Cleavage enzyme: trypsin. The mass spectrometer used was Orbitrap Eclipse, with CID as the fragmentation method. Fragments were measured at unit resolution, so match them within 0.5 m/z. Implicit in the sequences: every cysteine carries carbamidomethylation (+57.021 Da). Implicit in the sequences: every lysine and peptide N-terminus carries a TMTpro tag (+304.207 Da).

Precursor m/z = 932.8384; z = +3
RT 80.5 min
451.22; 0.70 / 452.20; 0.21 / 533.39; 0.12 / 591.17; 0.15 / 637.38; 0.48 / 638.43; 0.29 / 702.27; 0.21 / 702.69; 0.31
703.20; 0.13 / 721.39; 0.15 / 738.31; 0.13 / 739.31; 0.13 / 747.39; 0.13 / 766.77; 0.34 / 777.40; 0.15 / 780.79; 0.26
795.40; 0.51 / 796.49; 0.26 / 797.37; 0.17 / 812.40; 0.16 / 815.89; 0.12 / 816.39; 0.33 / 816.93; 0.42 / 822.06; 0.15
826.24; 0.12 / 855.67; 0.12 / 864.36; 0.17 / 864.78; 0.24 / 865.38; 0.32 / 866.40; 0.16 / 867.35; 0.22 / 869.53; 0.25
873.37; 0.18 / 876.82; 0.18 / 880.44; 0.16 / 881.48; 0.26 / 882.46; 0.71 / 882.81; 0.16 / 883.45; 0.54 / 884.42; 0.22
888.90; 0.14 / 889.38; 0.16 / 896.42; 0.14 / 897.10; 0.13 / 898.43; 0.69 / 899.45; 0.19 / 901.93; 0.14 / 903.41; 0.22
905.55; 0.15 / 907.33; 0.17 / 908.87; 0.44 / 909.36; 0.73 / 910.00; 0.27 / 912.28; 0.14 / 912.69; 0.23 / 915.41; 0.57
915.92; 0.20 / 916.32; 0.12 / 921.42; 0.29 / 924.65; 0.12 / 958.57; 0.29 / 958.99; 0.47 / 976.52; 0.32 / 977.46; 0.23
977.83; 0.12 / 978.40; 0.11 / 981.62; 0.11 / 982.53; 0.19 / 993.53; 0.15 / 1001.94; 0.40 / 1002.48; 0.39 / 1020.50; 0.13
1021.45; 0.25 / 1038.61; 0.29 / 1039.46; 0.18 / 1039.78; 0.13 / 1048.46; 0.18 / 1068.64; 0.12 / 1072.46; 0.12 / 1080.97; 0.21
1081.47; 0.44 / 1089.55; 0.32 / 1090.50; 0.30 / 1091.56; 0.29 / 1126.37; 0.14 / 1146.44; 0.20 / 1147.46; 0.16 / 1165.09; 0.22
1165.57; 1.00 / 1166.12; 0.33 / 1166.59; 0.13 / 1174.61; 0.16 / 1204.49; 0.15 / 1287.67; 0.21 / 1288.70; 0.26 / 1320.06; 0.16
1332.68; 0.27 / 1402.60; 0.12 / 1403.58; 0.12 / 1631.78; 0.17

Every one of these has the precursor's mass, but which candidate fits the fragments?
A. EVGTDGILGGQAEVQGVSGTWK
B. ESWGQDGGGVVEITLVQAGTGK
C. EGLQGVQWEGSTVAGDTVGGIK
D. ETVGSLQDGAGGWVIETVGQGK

A fits best. Count the b and y ions that match: 15 for A, 3 for B, 4 for C and 4 for D.

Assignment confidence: 99%
Assigned peaks: {"451.22": "y1", "452.20": "y1 M+1", "637.38": "y2", "721.39": "y3-NH3", "738.31": "y3", "766.77": "b13^2", "777.40": "y4-H2O", "795.40": "y4", "796.49": "y4 M+1", "816.39": "b14^2", "826.24": "y13^2", "865.38": "y5-NH3", "866.40": "y5-NH3 M+1", "880.44": "b15^2", "882.46": "y5", "908.87": "b16^2", "976.52": "b7", "977.46": "b7 M+1", "981.62": "y6", "1001.94": "b18^2", "1020.50": "y7-H2O", "1038.61": "y7", "1039.46": "y7 M+1", "1080.97": "b20^2", "1089.55": "b8", "1166.59": "y8"}